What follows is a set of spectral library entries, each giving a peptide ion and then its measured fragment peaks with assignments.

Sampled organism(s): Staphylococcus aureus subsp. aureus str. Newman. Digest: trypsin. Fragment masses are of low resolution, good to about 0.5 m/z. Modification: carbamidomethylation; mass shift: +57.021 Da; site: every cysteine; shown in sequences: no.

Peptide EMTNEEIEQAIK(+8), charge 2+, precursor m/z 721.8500
339.37	62	y3
381.40	137	?
395.21	60	?
467.34	148	y4
478.43	80	?
480.36	118	?
481.55	68	?
512.27	84	?
515.16	147	?
587.31	286	b5-18
591.98	232	y10^2+
593.25	199	?
595.50	110	?
596.39	435	y5
613.36	108	?
614.41	279	?
621.97	126	?
690.62	162	?
698.16	177	?
699.51	292	?
703.60	764	?
704.42	386	?
708.56	158	?
709.55	407	y6
712.59	999	parent-18^2+
761.61	81	?
789.55	101	?
827.66	100	?
828.66	98	?
829.44	170	b7-18
830.43	113	?
838.57	445	y7
847.36	203	b7
848.48	112	b7 iso1
890.61	77	?
918.57	125	?
923.80	112	?
932.45	282	?
933.14	225	?
958.67	89	?
961.64	87	?
964.74	109	?
967.46	263	y8
1005.60	75	?
1014.21	170	?
1017.59	71	?
1018.82	65	?
1030.56	66	?
1060.70	84	?
1061.62	149	?
1070.67	97	?
1079.62	73	?
1081.64	230	y9
1128.78	159	?
1157.53	178	b10-18
1160.78	118	?
1168.79	141	?
1169.65	103	?
1175.68	102	b10
1182.75	173	y10
1226.78	192	?
1227.75	94	?
1270.68	140	b11-18
1288.70	125	b11
Probability: 99%